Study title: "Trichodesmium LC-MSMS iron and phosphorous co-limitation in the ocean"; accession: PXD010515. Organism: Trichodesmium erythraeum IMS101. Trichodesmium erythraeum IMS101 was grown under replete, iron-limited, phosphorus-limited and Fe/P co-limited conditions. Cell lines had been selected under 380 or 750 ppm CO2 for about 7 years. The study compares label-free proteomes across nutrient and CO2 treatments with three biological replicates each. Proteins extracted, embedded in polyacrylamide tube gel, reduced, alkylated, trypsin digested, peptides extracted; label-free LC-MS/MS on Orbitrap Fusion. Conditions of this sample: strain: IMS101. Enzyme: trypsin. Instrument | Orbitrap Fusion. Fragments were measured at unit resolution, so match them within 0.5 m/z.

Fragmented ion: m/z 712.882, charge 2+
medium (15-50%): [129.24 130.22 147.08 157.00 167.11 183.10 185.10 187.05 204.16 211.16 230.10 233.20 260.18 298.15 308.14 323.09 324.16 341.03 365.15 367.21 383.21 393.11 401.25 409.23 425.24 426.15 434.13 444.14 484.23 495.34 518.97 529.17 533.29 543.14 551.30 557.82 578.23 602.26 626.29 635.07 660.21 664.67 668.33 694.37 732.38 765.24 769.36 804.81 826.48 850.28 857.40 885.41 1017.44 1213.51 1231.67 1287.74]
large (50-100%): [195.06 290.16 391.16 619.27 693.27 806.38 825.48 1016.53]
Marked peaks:
147.08,y1
434.13,y4
533.29,y5
693.27,y6
806.38,y7
1016.53,y9
1287.74,y12
195.06,b2
308.14,b3
409.23,b4
619.27,b6
732.38,b7
230.10,y2-H2O
290.16,b3-H2O
391.16,b4-H2O
167.11,a2
1017.44,y9 13C
Candidate sequences: {"HGLTPILC(cam)VGETK": "99%"}
PTMs: carbamidomethylation on C8; Cleavages seen: 9 of 12; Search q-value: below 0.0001; Organism: Trichodesmium erythraeum; Neutral mass: 1423.749 Da